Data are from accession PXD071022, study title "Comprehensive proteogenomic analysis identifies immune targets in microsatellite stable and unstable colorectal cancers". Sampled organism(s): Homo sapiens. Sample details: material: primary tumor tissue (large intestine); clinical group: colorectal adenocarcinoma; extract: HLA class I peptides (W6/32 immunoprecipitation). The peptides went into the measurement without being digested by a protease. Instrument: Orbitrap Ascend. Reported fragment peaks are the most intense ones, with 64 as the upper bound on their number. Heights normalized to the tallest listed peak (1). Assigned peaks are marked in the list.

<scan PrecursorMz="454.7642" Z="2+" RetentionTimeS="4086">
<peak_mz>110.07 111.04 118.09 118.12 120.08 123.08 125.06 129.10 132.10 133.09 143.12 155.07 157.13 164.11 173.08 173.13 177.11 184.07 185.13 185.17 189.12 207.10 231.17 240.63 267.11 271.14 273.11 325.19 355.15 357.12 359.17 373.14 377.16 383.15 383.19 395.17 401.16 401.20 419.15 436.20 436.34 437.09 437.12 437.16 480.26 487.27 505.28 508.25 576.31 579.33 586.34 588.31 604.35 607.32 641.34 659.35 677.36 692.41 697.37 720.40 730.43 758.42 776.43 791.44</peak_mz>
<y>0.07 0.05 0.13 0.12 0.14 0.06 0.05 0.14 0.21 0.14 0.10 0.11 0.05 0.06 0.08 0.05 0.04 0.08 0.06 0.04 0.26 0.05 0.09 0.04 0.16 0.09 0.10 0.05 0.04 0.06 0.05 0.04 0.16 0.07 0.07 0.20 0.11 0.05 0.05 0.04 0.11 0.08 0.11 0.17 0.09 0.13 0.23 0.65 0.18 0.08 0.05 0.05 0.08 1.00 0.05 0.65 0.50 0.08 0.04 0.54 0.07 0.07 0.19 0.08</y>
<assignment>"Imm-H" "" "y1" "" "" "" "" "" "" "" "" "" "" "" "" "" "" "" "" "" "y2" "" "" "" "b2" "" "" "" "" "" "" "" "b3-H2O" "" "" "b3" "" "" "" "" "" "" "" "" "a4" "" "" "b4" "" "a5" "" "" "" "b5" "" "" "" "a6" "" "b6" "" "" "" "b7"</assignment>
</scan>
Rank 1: HEQIVIAV, almost certain
Modified residues: none
Elemental formula: C41H69N11O12
Precursor mass error: +1.2 ppm
Share of listed intensity explained: 39%
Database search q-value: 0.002
Protein: Transcription factor E2F6 (E2F6, O75461)
Protein positions: 195-202
Taxon: Homo sapiens
Likely co-fragmented peptide: TAKGFATVL/2 at m/z 454.27, with 132.10 = y1, 231.17 = y2, 505.28 = b5, 576.31 = b6, 677.36 = b7, 776.43 = b8